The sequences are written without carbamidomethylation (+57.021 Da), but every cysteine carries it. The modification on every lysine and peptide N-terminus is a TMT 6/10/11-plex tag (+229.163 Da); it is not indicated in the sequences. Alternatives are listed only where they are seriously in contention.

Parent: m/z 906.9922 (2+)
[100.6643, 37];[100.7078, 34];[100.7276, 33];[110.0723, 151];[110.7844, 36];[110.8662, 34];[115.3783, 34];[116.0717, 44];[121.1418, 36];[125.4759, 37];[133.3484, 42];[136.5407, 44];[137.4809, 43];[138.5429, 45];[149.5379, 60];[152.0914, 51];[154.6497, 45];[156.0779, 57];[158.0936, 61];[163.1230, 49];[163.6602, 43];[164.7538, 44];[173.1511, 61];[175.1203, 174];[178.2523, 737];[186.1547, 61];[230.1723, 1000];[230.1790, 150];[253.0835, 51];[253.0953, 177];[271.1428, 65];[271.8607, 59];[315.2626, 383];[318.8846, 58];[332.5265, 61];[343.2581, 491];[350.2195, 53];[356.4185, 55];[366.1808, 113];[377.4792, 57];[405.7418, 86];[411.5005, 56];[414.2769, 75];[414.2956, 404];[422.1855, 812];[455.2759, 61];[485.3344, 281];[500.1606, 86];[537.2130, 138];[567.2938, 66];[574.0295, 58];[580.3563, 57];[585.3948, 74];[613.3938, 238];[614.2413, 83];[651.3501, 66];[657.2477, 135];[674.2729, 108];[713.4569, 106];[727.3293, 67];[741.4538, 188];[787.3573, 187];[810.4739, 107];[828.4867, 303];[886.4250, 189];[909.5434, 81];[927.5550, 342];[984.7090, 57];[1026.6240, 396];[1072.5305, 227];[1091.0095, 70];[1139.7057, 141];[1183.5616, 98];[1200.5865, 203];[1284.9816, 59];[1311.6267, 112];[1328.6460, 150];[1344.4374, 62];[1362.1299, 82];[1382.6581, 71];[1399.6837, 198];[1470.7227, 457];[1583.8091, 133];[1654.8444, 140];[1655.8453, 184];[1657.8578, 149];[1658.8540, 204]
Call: IAAQQSVVIHDSCR
Estimated probability: 99%
Competing matches: none in contention
Mods: only the fixed ones | Elemental formula: C73[13C]4H130N23[15N]O24S | Monoisotopic mass: 1811.9515 Da | Error: +10.1 ppm | Intensity explained: 68% | Cleavages seen: 12 of 13 | Protein: Cysteine-rich domain-containing protein (Dhaf_2911, B8FYL1) | Protein's organism: Desulfitobacterium hafniense | Neutral mass: 1811.970 Da
Fragment matches:
ion	m/z
imm H	110.0723
y1-NH3	158.0936
y1	175.1203
cleaved tag	230.1723
int HD	253.0953
int AAQ	271.1428
a1	315.2626
b1	343.2581
int VIH	350.2195
int IHD	366.1808
b2	414.2956
y3	422.1855
b3	485.3344
int HDSC	500.1606
y4	537.2130
a4	585.3948
b4	613.3938
y5-NH3	657.2477
y5	674.2729
a5	713.4569
b5	741.4538
y6	787.3573
b6-H2O	810.4739
b6	828.4867
y7	886.4250
b7-H2O	909.5434
b7	927.5550
b8	1026.6240
y9	1072.5305
b9	1139.7057
y10-NH3	1183.5616
y10	1200.5865
y11-NH3	1311.6267
y11	1328.6460
y12-NH3	1382.6581
y12	1399.6837
y13	1470.7227

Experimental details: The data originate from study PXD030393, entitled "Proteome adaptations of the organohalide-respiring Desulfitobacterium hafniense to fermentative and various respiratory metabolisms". This sample is of Desulfitobacterium hafniense DCB-2 origin. The sample: strain: DCB-2; material: cells; extract: OFF-Gel peptide fraction; fraction: 09. Digestion protease: trypsin. The spectra come from Orbitrap Fusion Lumos, and fragmentation was by HCD.